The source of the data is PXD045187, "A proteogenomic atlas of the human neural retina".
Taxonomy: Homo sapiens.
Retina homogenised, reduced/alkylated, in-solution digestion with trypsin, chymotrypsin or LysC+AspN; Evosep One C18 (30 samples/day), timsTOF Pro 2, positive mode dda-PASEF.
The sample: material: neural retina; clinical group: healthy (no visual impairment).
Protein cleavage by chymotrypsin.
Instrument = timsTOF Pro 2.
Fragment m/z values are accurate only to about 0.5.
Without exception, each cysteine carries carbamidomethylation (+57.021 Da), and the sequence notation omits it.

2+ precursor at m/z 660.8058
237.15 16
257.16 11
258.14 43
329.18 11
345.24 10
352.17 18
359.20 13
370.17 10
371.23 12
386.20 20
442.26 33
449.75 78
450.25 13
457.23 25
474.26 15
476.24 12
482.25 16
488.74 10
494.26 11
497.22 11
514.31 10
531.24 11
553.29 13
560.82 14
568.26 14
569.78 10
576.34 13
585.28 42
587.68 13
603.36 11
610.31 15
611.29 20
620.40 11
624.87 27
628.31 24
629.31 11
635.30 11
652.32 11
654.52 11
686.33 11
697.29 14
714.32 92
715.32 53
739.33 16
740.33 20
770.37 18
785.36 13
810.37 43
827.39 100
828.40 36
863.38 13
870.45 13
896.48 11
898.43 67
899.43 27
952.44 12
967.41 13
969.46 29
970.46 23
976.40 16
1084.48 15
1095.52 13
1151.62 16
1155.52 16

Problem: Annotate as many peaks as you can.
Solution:
- y2, 237.15
- y3, 352.17
- y5, 494.26
- b4, 457.23
- b5, 585.28
- b6, 714.32
- b7, 827.39
- b8, 898.43
- b9, 969.46
- b10, 1084.48
- b11, 1155.52
- y5-H2O, 476.24
- y9-NH3, 976.40
- b5-NH3, 568.26
- b6-NH3, 697.29
- b7-NH3, 810.37
- b9-NH3, 952.44
- a6, 686.33
- a8, 870.45
- b6 13C, 715.32
- b7 13C, 828.40
- b8 13C, 899.43
- b9 13C, 970.46

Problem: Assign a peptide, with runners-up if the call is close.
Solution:
- AQQEQELAADAF: confident

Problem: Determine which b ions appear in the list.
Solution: b4, b5, b6, b7, b8, b9, b10 and b11.

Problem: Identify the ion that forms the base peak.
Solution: The ion b7 accounts for m/z 827.39: the first 7 residues (AQQEQEL), charge 1+.

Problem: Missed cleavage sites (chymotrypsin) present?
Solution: 1, C-terminal to L7.

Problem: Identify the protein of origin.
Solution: Glucosidase 2 subunit beta (PRKCSH, P14314), residues 207 to 218.